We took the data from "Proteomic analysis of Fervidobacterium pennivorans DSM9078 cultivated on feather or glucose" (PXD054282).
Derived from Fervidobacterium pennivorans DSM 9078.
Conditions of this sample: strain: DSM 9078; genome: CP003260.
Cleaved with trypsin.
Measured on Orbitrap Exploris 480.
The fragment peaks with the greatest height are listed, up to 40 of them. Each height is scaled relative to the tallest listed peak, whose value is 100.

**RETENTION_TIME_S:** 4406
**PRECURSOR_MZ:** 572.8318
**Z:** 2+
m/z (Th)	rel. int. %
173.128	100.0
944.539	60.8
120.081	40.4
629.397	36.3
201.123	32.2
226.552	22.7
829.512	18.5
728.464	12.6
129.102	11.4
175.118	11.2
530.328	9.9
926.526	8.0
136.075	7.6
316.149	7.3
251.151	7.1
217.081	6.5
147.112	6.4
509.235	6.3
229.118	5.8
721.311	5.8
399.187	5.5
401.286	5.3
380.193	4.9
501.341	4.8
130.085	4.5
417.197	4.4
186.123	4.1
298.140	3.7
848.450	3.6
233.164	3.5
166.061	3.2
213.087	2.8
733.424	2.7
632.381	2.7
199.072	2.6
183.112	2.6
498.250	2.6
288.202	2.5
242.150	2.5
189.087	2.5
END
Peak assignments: a2 173.128, y1 175.118, b2-H2O 183.112, DT-CO internal 189.087, DT-H2O internal 199.072, b2 201.123, DT internal 217.081, ID internal 229.118, y2 288.202, b3-H2O 298.140, b3 316.149, b4-H2O 399.187, y3 401.286, b4 417.197, b5-H2O 498.250, y4 530.328, y5 629.397, y6 728.464, y7 829.512, y8-H2O 926.526, y8 944.539
Assignment: SIDTVVEIIR
Reliability: secure, 99%
Modifications: none; Formula: C50H89N13O17; Mass error: -0.8 ppm; Intensity explained: 70%; Bonds covered: 8 of 9; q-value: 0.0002; Taxon: Fervidobacterium pennivorans; Neutral mass: 1143.649 Da
Probably co-isolated: IHEEPDFDTMLQLK (3+), giving y1 147.112, b2 251.151, b3 380.193, y4 501.341, b4 509.235, y5 632.381, b6 721.311, y6 733.424, y7 848.450